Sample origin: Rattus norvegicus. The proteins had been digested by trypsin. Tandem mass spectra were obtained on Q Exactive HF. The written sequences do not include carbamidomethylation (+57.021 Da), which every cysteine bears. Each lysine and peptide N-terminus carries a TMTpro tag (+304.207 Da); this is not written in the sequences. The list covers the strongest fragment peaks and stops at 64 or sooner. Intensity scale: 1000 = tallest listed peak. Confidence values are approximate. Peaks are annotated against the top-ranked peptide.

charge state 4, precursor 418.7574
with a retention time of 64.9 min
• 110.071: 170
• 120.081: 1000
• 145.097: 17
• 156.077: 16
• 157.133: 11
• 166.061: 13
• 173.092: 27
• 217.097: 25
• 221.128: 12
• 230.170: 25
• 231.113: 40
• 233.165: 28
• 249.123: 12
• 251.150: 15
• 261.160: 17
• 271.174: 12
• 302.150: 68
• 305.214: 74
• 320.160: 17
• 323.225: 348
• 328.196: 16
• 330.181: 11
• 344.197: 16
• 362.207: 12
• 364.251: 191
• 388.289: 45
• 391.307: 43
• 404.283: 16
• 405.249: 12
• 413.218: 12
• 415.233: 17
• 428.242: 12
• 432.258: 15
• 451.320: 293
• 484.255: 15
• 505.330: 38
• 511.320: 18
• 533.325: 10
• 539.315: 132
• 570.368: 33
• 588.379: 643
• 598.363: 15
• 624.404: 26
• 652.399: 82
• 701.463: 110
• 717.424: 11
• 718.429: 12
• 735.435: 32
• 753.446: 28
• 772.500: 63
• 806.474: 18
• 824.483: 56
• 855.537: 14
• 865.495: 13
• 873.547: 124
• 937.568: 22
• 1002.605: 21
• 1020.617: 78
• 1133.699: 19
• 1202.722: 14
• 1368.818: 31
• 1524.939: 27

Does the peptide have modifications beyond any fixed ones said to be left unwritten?
No.

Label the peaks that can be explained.
451.32 → y1 +K
588.38 → y2 +H
701.46 → y3 +I
772.50 → y4 +A
873.55 → y5 +T
1020.62 → y6 +F
1133.70 → y7 +L
539.32 → b2 +FS
652.40 → b3 +L
570.37 → y2-H2O
855.54 → y5-H2O
1002.61 → y6-H2O
1202.72 → y8-H2O
511.32 → a2
624.40 → a3
145.10 → int. TA-CO
173.09 → int. TA
221.13 → int. FT-CO
231.11 → int. FT-H2O
233.17 → int. LF-CO
249.12 → int. FT
251.15 → int. IH
261.16 → int. LF
302.15 → int. FTA-H2O
320.16 → int. FTA
344.20 → int. LFT-H2O
362.21 → int. LFT
110.07 → immonium H
120.08 → immonium F
305.21 → whole tag

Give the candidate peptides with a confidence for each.
FSLFTAIHK
Chance of being right: 99%
Could also be: none found

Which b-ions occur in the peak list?
b2 and b3.

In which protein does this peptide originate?
GMP reductase (Gmpr2, A0A0G2JX25), residues 70 to 78.

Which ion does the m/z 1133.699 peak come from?
Identity of m/z 1133.699: y7 - the last 7 residues (LFTAIHK), charge 1+.

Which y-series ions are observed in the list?
y1, y2, y3, y4, y5, y6 and y7.